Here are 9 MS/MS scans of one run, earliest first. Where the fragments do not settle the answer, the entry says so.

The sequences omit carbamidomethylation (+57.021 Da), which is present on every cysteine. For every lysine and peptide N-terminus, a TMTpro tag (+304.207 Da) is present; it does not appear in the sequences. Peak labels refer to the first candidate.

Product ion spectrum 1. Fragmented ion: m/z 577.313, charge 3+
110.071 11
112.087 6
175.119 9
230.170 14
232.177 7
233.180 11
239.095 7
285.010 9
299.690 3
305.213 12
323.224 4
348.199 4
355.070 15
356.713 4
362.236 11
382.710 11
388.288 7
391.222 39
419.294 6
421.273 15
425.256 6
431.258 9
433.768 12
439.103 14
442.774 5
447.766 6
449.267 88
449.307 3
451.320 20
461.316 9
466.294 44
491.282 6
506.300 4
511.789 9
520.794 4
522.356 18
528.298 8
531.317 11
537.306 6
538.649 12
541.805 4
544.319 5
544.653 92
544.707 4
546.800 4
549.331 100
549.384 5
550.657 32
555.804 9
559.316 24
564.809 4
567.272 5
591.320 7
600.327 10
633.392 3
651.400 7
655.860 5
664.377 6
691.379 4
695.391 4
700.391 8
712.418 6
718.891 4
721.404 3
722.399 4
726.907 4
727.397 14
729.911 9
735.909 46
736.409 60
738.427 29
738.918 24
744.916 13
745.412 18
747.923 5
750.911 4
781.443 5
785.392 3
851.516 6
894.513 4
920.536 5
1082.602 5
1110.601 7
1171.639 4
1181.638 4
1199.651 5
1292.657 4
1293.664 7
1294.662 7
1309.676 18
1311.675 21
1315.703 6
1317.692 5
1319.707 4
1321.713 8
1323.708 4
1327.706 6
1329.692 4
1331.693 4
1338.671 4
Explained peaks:
y1 +K 451.320
y2 +A 522.356
y3 +E 651.400
y4 +S 738.427
y5 +I 851.516
b1 +R 461.316
b2++ +H 299.690
b3 +N 712.418
b3++ 356.713
y3-H2O 633.392
y4-NH3 721.404
y6-H3PO4 920.536
y8-H3PO4 1171.639
b3-NH3 695.391
b3-NH3++ 348.199
b4-H3PO4 781.443
b4-H3PO4++ 391.222
b5-H3PO4++ 447.766
b6-H3PO4++ 491.282
b7-H3PO4 1110.601
b7-H3PO4++ 555.804
b8-H3PO4 1181.638
b8-H3PO4++ 591.320
precursor-H3PO4+++ 544.653
imm H 110.071
imm R-NH3 112.087
tag ion 305.213
What it could be:
- RHNS[+79.9663]ISEAK	very high, 99%
Order not shown by the fragments: none

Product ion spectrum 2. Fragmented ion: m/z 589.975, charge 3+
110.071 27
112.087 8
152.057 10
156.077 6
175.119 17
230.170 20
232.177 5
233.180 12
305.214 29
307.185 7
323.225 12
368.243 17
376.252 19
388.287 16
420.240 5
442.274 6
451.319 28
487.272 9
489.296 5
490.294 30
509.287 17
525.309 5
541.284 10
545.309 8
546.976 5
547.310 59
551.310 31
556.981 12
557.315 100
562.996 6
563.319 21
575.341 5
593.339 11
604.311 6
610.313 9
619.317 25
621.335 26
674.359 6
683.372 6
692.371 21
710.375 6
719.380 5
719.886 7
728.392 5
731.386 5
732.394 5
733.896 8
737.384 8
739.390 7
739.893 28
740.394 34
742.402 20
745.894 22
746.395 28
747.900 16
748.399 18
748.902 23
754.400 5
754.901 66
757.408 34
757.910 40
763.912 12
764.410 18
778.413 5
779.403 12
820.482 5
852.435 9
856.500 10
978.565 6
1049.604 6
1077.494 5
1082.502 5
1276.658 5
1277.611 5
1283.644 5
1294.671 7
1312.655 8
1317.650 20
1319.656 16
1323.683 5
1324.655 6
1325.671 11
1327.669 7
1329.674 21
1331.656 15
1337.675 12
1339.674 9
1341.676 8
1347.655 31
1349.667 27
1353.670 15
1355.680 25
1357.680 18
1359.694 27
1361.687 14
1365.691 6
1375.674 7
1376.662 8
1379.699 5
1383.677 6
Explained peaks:
y1 +K 451.319
y3++ +QR 368.243
b1 +A 376.252
b2 +N 490.294
b3 +M 621.335
b4 +A 692.371
b5 +S 779.403
y6-H3PO4 978.565
y7-H3PO4 1049.604
y7-H3PO4++ 525.309
b3-NH3 604.311
b4-H2O 674.359
b9-H3PO4++ 610.313
a3 593.339
precursor-H3PO4+++ 557.315
imm R-NH3 112.087
tag ion 305.214
What it could be:
- ANMASSS[+79.9663]QRK	moderate, 65%
- ANMASS[+79.9663]SQRK	very low, 30%
The fragments leave the site open.

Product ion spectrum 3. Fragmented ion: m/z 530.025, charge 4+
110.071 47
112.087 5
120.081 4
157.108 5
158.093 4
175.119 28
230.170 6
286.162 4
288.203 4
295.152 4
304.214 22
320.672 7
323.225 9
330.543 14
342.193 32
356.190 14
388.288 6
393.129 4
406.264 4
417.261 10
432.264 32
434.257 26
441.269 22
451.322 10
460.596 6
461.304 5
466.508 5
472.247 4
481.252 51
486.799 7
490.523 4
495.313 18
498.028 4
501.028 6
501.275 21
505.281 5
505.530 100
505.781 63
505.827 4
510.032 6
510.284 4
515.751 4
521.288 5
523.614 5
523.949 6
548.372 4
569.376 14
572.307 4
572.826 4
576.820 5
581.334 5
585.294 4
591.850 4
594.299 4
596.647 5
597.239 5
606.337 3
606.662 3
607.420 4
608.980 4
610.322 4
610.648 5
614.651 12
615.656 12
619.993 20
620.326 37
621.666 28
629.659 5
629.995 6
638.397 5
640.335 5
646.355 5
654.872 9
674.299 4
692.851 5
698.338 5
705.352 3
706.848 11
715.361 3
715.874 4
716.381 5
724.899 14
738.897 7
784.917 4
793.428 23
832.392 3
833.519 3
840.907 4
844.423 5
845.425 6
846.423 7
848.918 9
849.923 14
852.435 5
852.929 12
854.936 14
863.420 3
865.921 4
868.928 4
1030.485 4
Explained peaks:
y1 +R 175.119
y2 +K 607.420
y2++ 304.214
y4 +PE 833.519
y4++ 417.261
y5++ +R 495.313
y5+++ 330.543
y7++ +GD 581.334
y8++ +F 654.872
y9+++ +A 460.596
b1 +E 434.257
b2++ +H 286.162
y1-H2O 157.108
y1-NH3 158.093
y5-NH3++ 486.799
y7-NH3++ 572.826
y8-NH3++ 646.355
y10-H3PO4++ 724.899
y11-H3PO4++ 793.428
b3-H3PO4 640.335
b3-H3PO4++ 320.672
b4-H3PO4++ 356.190
b7-H3PO4 1030.485
b7-H3PO4++ 515.751
b10-H3PO4++ 706.848
a1 406.264
precursor-H3PO4++++ 505.530
imm H 110.071
imm R-NH3 112.087
imm F 120.081
precursor-H3PO4++++ iso1 505.781
What it could be:
- EHS[+79.9663]AFGDRPEKR	very high, 99%
Order not shown by the fragments: G6-D7, P9-E10

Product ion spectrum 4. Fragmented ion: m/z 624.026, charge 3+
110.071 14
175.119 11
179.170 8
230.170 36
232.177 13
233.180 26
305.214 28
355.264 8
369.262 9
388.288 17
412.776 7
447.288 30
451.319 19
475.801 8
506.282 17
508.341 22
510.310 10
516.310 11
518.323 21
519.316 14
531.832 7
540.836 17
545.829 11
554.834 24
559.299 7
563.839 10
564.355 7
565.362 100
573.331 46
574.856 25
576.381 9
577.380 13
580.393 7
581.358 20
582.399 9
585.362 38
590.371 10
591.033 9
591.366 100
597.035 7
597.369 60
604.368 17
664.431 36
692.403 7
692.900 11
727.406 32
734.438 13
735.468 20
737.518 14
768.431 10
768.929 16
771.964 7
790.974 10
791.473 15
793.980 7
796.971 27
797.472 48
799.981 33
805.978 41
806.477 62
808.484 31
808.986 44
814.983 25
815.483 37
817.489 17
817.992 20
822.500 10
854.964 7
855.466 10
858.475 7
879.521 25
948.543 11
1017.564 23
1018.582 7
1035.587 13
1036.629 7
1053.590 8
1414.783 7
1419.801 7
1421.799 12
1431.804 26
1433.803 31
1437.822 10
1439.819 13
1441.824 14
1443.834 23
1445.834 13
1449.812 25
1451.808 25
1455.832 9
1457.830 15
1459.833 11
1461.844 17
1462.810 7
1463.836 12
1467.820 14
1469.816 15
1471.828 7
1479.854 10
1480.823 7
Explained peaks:
y1 +K 451.319
y2 +G 508.341
y3 +G 565.362
y4 +V 664.431
y5 +A 735.468
y6 +S 822.500
y7 +G 879.521
b1 +K 737.518
b1++ 369.262
b2++ +S 412.776
y8-H3PO4 948.543
b3-H3PO4++ 447.288
b4-H3PO4++ 475.801
b5-H3PO4++ 519.316
b5-H2O++ 559.299
b6-H3PO4++ 554.834
b7-H3PO4++ 604.368
precursor-H3PO4+++ 591.366
tag ion 305.214
What it could be:
- KSS[+79.9663]GSAVGGK	very high, 98%
Order not shown by the fragments: none

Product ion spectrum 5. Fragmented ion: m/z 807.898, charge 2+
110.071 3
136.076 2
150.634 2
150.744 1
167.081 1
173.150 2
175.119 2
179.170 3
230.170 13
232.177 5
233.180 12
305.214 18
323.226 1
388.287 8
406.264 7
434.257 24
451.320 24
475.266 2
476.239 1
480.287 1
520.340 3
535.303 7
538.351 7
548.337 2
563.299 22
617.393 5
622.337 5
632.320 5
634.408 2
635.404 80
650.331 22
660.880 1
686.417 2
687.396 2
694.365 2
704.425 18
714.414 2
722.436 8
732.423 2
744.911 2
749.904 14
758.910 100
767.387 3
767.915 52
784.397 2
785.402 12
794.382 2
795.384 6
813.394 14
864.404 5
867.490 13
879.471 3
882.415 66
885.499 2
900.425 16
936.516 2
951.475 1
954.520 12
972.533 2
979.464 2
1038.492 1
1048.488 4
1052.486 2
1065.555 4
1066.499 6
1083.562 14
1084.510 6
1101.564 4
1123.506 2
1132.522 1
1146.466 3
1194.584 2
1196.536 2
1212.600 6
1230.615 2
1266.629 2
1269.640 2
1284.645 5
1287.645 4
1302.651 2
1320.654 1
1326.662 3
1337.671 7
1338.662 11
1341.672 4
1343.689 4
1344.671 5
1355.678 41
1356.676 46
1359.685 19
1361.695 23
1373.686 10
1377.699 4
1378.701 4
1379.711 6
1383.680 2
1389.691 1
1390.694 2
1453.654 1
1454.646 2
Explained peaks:
y1 +K 451.320
y2 +S 538.351
y3 +P 635.404
b1 +E 434.257
b2 +E 563.299
b3 +S 650.331
b4 +Y 813.394
y2-H2O 520.340
y3-H2O 617.393
y4-H3PO4 704.425
y4-H2O 784.397
y5-H3PO4 867.490
y6-H3PO4 954.520
y7-H3PO4 1083.562
b3-H2O 632.320
b4-H2O 795.384
b5-H3PO4 882.415
b6-H3PO4 979.464
b7-H3PO4 1066.499
b7-H2O 1146.466
a1 406.264
a2 535.303
a3 622.337
a4 785.402
precursor-H3PO4++ 758.910
imm Y 136.076
tag ion 305.214
What it could be:
- EESYS[+79.9663]PSK	very high, 99%
Order not shown by the fragments: none

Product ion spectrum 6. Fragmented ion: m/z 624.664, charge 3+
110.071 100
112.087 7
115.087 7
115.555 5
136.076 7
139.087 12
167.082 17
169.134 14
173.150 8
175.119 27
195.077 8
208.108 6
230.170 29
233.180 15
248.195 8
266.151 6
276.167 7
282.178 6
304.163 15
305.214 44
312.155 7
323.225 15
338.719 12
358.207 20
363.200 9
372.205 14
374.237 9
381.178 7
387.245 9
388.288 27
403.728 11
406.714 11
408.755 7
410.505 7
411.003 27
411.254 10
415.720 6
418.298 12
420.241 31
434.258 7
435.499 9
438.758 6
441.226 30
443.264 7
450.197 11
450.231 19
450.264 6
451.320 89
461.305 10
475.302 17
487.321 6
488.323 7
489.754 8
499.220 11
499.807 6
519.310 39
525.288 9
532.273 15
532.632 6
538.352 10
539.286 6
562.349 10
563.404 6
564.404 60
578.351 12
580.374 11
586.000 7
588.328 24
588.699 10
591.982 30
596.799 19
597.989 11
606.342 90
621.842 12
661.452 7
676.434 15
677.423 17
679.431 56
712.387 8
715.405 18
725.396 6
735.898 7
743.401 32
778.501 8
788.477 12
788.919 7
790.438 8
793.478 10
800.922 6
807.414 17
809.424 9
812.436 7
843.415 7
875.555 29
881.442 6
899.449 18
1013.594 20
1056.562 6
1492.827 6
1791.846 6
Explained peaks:
y1 +K 451.320
y2 +L 564.404
y3 +D 679.431
y4 +V 778.501
y5 +P 875.555
b1 +D 420.241
b2 +V 519.310
b3 +S 606.342
b4 +H 743.401
b4++ 372.205
b5++ +S 415.720
b6++ +S[+79.9663] 499.220
b3-H2O 588.328
b4-H2O 725.396
b4-H2O++ 363.200
b5-H2O++ 406.714
b6-H3PO4 899.449
b6-H3PO4++ 450.231
a3 578.351
a4 715.405
int(PVD) 312.155
imm H 110.071
tag ion 305.214
What it could be:
- DVSHSS[+79.9663]PVDLK	moderate, 65%
- DVSHS[+79.9663]SPVDLK	very low, 35%
The fragments leave the site open.

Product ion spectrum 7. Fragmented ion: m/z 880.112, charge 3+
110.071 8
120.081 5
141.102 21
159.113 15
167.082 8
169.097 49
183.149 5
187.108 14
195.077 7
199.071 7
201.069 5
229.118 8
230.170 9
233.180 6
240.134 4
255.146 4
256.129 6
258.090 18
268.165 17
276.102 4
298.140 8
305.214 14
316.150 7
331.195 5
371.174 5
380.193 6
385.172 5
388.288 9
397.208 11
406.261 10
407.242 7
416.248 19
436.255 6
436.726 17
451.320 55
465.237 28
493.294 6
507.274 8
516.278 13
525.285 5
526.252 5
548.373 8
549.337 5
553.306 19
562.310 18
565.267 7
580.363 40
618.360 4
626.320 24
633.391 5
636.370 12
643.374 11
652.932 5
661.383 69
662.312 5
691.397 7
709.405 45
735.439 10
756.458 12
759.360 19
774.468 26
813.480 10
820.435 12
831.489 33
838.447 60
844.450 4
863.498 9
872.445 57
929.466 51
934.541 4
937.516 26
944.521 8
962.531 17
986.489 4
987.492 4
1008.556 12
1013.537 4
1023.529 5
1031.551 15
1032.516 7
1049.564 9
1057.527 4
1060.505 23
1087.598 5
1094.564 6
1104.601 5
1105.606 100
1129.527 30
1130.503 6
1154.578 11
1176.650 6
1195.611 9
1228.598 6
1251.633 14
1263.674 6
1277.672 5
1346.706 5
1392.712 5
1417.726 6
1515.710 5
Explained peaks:
y1 +K 451.320
y2 +E 580.363
y3 +E 709.405
y4 +E 838.447
y5 +V 937.516
y6 +A 1008.556
y7 +P 1105.606
y7++ 553.306
y8 +A 1176.650
y9 +S 1263.674
y10 +E 1392.712
b1 +T 406.261
b2 +S 493.294
b4 +S[+79.9663]V 759.360
b5 +L 872.445
b6 +G 929.466
b7 +M 1060.505
y3-H2O 691.397
y4-H2O 820.435
y7-H2O 1087.598
b3-H3PO4 562.310
b4-H3PO4 661.383
b5-H3PO4 774.468
b6-H3PO4 831.489
b7-H3PO4 962.531
b8-H3PO4 1049.564
b8-H2O 1129.527
b9-H2O 1228.598
b10-H3PO4 1277.672
b12-H2O 1515.710
a5 844.450
a7 1032.516
int(AP-CO) 141.102
int(SV-CO) 159.113
int(AP) 169.097
int(SV) 187.108
int(VE) 229.118
int(APA) 240.134
int(SAP) 256.129
int(GMS-H2O) 258.090
int(PAV) 268.165
int(GMS) 276.102
int(SVE-H2O) 298.140
int(SVE) 316.150
int(ESAP) 385.172
int(PAVE) 397.208
int(PAVEE) 526.252
tag ion 305.214
What it could be:
- TSS[+79.9663]VLGMSVESAPAVEEEK	high, 95%
- TS[+79.9663]SVLGMSVESAPAVEEEK	very low, 5%
The fragments leave the site open.
Order not shown by the fragments: S3-V4, S8-V9

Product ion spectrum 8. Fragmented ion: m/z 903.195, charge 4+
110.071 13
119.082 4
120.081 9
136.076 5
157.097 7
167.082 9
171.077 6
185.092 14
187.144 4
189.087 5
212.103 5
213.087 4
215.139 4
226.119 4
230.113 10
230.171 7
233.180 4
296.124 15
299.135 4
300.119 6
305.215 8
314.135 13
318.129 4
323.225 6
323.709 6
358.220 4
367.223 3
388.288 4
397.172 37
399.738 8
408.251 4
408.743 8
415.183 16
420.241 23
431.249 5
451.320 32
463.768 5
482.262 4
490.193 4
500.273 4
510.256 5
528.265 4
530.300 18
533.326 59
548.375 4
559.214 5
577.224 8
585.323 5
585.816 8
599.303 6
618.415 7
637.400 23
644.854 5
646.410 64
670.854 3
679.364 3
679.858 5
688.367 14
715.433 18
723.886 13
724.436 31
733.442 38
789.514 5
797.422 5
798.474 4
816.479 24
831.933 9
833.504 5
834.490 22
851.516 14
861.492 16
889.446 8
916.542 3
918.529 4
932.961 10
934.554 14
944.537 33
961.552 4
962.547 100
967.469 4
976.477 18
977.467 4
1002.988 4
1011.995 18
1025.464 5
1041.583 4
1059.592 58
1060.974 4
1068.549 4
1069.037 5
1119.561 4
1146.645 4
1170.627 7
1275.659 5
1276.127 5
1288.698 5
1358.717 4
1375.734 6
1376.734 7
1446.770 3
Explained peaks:
y1 +K 451.320
y2 +W 637.400
y3 +S 724.436
y4 +H 861.492
y4++ 431.249
y6++ +PT 530.300
y8 +TQ 1288.698
y8++ 644.854
y9 +S 1375.734
y9++ 688.367
y10 +A 1446.770
y10++ 723.886
y11++ +F 797.422
y15++ 1025.464
y16++ +A 1060.974
b1 +D 420.241
b2 +L 533.326
b3 +L 646.410
b4 +S 733.442
b5 +T 834.490
b6 +Q 962.547
b7 +P 1059.592
b8 +S 1146.645
b10 +ET 1376.734
y7-NH3 1170.627
y7-H2O++ 585.323
y7-NH3++ 585.816
y9-H2O++ 679.364
y9-NH3++ 679.858
y12-H3PO4++ 831.933
y13-H3PO4++ 889.446
y14-H3PO4++ 932.961
y15-H3PO4++ 976.477
y16-H3PO4++ 1011.995
y17-H3PO4++ 1068.549
b4-H2O 715.433
b5-H2O 816.479
b6-H2O 944.537
b7-H2O 1041.583
b10-H2O 1358.717
a3 618.415
a6 934.554
int(PS-CO) 157.097
int(PS-H2O) 167.082
int(ST-H2O) 171.077
int(PS) 185.092
int(TL-CO) 187.144
int(ST) 189.087
int(TQ-H2O) 212.103
int(TL) 215.139
int(QP) 226.119
int(TQ) 230.113
int(PSE-H2O) 296.124
int(SET-H2O) 300.119
int(PSE) 314.135
int(SET) 318.129
int(PSET) 415.183
int(PSETL) 528.265
int(PSETLA) 599.303
imm H 110.071
imm F 120.081
tag ion 305.215
What it could be:
- DLLSTQPSETLASSDS[+79.9663]FASTQPTHSWK	high, 95%
Order not shown by the fragments: E9-T10, S13-S16, T20-Q21, P22-T23

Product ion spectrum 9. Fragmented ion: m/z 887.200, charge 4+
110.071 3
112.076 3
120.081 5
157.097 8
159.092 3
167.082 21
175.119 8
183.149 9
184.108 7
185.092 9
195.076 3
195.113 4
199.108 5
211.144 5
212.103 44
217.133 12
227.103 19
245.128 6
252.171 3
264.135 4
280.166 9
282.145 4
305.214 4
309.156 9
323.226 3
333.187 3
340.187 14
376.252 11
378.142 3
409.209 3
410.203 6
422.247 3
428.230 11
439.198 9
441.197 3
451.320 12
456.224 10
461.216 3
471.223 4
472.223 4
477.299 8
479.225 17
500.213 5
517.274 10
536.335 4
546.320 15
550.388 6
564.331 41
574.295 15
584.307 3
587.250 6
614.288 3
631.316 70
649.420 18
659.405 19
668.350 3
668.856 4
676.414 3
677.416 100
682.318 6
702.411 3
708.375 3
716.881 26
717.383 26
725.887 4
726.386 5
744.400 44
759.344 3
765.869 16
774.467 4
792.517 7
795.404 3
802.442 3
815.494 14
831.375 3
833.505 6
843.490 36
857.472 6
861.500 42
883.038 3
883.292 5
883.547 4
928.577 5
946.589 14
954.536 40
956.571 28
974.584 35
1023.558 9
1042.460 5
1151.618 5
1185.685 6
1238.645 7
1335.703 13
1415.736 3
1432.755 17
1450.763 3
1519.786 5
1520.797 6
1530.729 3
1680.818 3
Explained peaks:
y1 +R 175.119
y3 +SA 333.187
y5 +PS 517.274
y6 +G 574.295
y7 +G 631.316
y8 +L 744.400
y10 +PI 954.536
y15 1530.729
y15++ 765.869
b1 +A 376.252
b2 +T 477.299
b3 +S 564.331
b4 +L 677.416
b5 +P 774.467
b6 +S 861.500
b7 +I 974.584
b9 +PN 1185.685
y7-NH3 614.288
y8-H2O 726.386
y11-H3PO4 1023.558
y12-H3PO4 1151.618
y13-H3PO4 1238.645
y14-H3PO4 1335.703
y14-H3PO4++ 668.350
y15-H3PO4 1432.755
y15-H3PO4++ 716.881
y16-H3PO4 1519.786
b3-H2O 546.320
b4-H2O 659.405
b6-H2O 843.490
b7-H2O 956.571
a3 536.335
a4 649.420
a6 833.505
a7 946.589
int(PS-CO) 157.097
int(PS-H2O) 167.082
int(LP-CO) 183.149
int(PN-CO) 184.108
int(PS) 185.092
int(PP) 195.113
int(PE-CO) 199.108
int(LP) 211.144
int(PN) 212.103
int(PF-CO) 217.133
int(PE) 227.103
int(PF) 245.128
int(SPP-H2O) 264.135
int(SPP) 282.145
int(PNP) 309.156
int(PEL) 340.187
int(S[+79.9663]PI) 378.142
int(PPSQ) 410.203
int(PNPF) 456.224
int(PFPE) 471.223
int(PELC) 500.213
int(PFPEL) 584.307
int(PELCS) 587.250
int(PNPFPE) 682.318
imm F 120.081
tag ion 305.214
y14-H3PO4++ iso1 668.856
y15-H3PO4++ iso1 717.383
y16-H3PO4 iso1 1520.797
What it could be:
- ATSLPSIPNPFPELCSPPSQS[+79.9663]PILGGPSSAR	very high, 98%
Order not shown by the fragments: P8-N9, P10-S16, P17-S21, P22-I23, P27-S28, S29-A30

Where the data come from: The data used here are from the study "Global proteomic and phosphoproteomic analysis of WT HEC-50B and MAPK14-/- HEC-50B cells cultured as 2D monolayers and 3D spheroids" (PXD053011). Sampled organism(s): Homo sapiens. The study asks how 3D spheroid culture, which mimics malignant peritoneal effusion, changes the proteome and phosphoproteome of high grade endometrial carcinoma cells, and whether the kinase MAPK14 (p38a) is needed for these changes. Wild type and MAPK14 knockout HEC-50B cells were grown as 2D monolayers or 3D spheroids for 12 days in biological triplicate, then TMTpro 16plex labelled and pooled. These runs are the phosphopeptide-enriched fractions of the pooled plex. CSK lysis, reduction/alkylation, LysC/trypsin digestion, TMTpro 16plex labelling, pooling, high pH reversed-phase fractionation, Fe-NTA phosphopeptide enrichment; nanoLC on Aurora C18, 100 min gradient, Orbitrap Exploris 480 turboTMTpro, HCD. Digestion protease: trypsin. Recorded with HCD fragmentation (instrument: Orbitrap Exploris 480).